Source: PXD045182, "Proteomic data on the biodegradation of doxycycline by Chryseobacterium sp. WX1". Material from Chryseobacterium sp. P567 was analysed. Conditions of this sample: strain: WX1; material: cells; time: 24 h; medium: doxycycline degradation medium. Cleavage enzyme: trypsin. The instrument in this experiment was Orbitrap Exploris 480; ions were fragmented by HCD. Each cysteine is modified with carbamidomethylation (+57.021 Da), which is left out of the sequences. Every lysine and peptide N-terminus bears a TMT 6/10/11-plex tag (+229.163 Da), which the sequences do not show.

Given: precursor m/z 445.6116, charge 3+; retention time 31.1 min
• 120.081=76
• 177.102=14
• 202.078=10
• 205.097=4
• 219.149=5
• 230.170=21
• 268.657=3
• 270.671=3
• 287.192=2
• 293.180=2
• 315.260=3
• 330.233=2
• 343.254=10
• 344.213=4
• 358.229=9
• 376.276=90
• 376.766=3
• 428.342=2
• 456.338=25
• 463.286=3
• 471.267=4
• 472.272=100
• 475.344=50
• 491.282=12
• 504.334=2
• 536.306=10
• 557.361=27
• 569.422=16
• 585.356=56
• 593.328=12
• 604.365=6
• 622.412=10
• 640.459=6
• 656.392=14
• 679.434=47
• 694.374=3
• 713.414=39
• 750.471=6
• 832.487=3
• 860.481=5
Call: GANIAGFVK (0.99)
Precursor error: +0.5 ppm; Share of listed intensity explained: 80%; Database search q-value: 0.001
Ion assignments:
- y1 +K, 376.276
- y2 +V, 475.344
- y3 +F, 622.412
- y4 +G, 679.434
- y5 +A, 750.471
- b1 +G, 287.192
- b2 +A, 358.229
- b3 +N, 472.272
- b4 +I, 585.356
- b5 +A, 656.392
- b6 +G, 713.414
- b7 +F, 860.481
- a2, 330.233
- a4, 557.361
- a7, 832.487
- internal GF-CO, 177.102
- internal GF, 205.097
- F immonium, 120.081
- cleaved tag, 230.170